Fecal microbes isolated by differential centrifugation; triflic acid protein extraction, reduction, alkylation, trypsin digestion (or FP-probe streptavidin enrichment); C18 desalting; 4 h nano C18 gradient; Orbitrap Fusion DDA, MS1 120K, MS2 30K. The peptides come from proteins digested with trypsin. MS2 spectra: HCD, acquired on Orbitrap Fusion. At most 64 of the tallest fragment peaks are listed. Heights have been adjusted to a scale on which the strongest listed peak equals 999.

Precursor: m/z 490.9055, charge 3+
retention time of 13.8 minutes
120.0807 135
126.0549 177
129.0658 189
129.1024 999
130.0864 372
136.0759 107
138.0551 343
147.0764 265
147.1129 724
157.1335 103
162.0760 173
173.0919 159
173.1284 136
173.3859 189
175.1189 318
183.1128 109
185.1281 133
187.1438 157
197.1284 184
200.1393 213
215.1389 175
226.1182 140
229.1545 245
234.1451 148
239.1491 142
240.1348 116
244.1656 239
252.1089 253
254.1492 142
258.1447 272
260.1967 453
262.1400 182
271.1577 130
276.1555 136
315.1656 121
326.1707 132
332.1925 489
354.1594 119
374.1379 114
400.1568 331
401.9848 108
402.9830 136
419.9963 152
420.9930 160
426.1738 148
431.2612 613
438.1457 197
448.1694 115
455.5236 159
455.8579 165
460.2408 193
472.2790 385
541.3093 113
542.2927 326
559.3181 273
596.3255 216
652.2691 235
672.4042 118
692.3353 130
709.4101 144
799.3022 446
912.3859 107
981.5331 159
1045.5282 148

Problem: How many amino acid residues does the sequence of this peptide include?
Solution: 13 residues.

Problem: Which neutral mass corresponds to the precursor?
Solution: 1469.695 Da, found by subtracting 1.00728 from the m/z and multiplying the difference by 3.

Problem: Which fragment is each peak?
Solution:
| m/z | ion |
|---|---|
| 129.1024 | y1-H2O |
| 130.0864 | y1-NH3 |
| 147.0764 | a2 |
| 147.1129 | y1 |
| 258.1447 | y2-NH3 |
| 315.1656 | y3-NH3 |
| 332.1925 | y3 |
| 374.1379 | int(PEM(+15.99)) |
| 400.1568 | b7++ |
| 426.1738 | b4 |
| 431.2612 | y4 |
| 542.2927 | y5-NH3 |
| 559.3181 | y5 |
| 652.2691 | b6 |
| 672.4042 | y6 |
| 692.3353 | y12++ |
| 799.3022 | b7 |
| 912.3859 | b8 |
| 981.5331 | y9-CH4SO |
| 1045.5282 | y9 |

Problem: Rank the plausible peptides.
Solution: SSNHPEM(+15.99)IQVGQK [secure, 99%]

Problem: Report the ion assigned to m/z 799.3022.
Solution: The peak at m/z 799.3022 is the ion b7, which here means the first 7 residues (SSNHPEM), charge 1+.

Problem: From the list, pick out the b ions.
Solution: b4, b6, b7 and b8.